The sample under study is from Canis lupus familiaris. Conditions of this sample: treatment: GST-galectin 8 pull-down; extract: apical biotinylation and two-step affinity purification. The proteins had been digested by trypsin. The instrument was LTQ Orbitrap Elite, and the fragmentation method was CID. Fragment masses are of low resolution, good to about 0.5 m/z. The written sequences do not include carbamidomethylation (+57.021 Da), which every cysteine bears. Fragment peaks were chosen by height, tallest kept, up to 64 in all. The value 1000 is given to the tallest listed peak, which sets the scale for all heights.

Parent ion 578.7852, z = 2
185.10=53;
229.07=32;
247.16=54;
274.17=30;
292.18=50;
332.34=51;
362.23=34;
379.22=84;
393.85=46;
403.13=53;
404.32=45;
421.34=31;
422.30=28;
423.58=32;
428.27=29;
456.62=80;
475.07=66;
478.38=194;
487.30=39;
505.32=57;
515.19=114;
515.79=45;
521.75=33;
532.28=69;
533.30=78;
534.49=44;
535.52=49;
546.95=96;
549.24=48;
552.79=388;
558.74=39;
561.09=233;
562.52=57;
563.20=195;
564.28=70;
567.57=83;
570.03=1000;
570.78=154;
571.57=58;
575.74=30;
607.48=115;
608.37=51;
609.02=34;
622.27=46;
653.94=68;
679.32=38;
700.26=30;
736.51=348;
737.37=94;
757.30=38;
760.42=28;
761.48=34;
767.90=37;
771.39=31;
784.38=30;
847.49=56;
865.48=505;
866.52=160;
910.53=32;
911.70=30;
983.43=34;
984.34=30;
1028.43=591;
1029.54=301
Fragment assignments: 379.22: y3; 478.38: y4; 607.48: y5; 736.51: y6; 865.48: y7; 1028.43: y8; 515.19: y8++; 292.18: b2; 421.34: b3; 679.32: b5; 362.23: y3-NH3; 847.49: y7-H2O; 274.17: b2-H2O; 403.13: b3-H2O; 532.28: b4-H2O; 533.30: b4-NH3; 760.42: b6-H2O; 761.48: b6-NH3; 570.03: precursor-H2O++; 608.37: y5 13C; 737.37: y6 13C; 866.52: y7 13C; 1029.54: y8 13C
Interpretation: KYEEEVGFR (confident, 99%)
Mods: none
Formula: C52H77N13O17
Error: -0.2 ppm
Share of listed intensity explained: 60%
Bond coverage: 6 of 8
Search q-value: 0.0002
Order taken from the database: G7-R9